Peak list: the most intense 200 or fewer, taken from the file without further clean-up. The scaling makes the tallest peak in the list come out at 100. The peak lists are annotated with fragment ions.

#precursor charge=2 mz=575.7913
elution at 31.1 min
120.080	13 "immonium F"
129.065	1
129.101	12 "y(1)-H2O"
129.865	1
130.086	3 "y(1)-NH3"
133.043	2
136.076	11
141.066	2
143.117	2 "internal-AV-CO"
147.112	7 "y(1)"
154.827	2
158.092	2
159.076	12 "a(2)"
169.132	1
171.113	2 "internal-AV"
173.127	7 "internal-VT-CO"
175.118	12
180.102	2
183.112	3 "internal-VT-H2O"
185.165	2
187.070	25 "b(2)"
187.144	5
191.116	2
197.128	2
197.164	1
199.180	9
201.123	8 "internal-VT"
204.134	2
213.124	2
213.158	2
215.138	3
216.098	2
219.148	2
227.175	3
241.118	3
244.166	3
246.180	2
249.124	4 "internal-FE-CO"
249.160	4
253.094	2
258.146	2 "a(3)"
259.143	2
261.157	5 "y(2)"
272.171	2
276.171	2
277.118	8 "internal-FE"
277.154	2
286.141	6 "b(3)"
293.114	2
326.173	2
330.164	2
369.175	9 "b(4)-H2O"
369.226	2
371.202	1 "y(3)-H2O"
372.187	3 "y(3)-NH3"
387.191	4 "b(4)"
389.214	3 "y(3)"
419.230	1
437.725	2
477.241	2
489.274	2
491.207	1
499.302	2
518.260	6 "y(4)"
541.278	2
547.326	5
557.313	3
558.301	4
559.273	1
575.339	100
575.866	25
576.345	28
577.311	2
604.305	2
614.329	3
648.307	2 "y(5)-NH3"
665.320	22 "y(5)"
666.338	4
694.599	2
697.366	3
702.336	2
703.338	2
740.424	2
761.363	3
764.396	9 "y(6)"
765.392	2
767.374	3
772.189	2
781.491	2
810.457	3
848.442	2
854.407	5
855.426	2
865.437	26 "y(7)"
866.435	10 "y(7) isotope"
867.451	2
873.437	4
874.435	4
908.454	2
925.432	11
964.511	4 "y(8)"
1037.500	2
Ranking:
1) DAVTVFEQNK | 99%
Modifications: none
Elemental formula: C50H79N13O18
Calculated mass: 1149.5666 Da
Intensity explained: 39%
Cleavages seen: 8 of 9
Protein's organism: Caenorhabditis elegans
Measured neutral mass: 1149.568 Da
Order taken from the database: D1-A2

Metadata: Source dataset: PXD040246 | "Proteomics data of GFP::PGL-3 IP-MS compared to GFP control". The sample was taken from Caenorhabditis elegans. Experimental condition: material: embryos; treatment: heat stress (26 °C); extract: GFP-Trap immunoprecipitation. Proteins were digested with trypsin. Which instrument and fragmentation? Orbitrap Exploris 480 and HCD.